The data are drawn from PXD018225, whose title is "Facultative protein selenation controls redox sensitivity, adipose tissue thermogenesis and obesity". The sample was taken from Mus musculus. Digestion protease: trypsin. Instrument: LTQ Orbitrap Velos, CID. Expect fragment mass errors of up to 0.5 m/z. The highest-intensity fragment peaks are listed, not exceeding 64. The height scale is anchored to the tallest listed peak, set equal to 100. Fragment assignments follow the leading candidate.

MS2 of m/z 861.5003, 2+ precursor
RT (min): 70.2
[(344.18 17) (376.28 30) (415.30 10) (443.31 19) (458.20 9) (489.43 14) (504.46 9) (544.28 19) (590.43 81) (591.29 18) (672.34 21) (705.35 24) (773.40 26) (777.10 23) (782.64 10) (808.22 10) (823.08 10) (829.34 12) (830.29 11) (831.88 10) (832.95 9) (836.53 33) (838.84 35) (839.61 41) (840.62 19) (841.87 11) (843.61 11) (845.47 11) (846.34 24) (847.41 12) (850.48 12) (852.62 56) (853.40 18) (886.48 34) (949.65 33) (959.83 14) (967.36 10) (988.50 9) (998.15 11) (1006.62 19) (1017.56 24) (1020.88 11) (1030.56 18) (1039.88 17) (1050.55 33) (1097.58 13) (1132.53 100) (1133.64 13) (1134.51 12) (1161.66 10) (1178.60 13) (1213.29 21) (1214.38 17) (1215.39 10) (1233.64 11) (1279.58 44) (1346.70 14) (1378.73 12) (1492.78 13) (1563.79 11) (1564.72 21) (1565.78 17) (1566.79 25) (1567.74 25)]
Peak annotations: 376.28 [y1]; 489.43 [y2]; 590.43 [y3]; 705.35 [y4]; 836.53 [y5]; 949.65 [y6]; 1050.55 [y7]; 1178.60 [y8]; 1279.58 [y9]; 1378.73 [y10]; 344.18 [b1]; 443.31 [b2]; 544.28 [b3]; 672.34 [b4]; 773.40 [b5]; 886.48 [b6]; 1017.56 [b7]; 1132.53 [b8]; 1233.64 [b9]; 1346.70 [b10]; 415.30 [a2]; 852.62 [precursor-H2O^2+]; 591.29 [y3 13C]; 1133.64 [b8 13C]
Peptide call: (tmt)-NVTQTLMDTLK(tmt), secure, 99%
Modifications: a TMT 6/10/11-plex tag on the N-terminus and a TMT 6/10/11-plex tag on K11 | Molecular formula: C69[13C]8H134N16[15N]2O23S | Mass error: +3.6 ppm | Bonds covered: 10 of 10 | Species: Mus musculus | Measured neutral mass: 1720.986 Da